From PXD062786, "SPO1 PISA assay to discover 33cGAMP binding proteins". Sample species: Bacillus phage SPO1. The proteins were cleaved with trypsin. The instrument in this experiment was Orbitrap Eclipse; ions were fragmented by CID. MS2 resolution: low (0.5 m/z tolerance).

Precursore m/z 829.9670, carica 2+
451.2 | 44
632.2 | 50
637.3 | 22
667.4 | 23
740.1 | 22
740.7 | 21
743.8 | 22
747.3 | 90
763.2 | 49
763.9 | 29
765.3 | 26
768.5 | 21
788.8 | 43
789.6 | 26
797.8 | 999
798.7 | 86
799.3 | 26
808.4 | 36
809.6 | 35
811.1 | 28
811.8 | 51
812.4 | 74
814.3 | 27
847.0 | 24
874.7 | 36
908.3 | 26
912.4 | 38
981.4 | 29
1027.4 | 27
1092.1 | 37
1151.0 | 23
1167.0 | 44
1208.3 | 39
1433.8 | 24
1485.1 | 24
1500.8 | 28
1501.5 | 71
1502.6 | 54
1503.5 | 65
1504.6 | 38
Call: (+304.21)-TILDM(+15.99)GGAEK(+304.21)
ID confidence: strong
Lower-ranked matches: nothing close
Error: -0.7 ppm
Cleavages seen: 4 of 9
Order taken from the database: T1-L3, G6-E9
Fragment annotation: 451.2 y1, 765.3 y5, 912.4 y6, 1027.4 y7, 632.2 b3, 747.3 b4, 1208.3 b9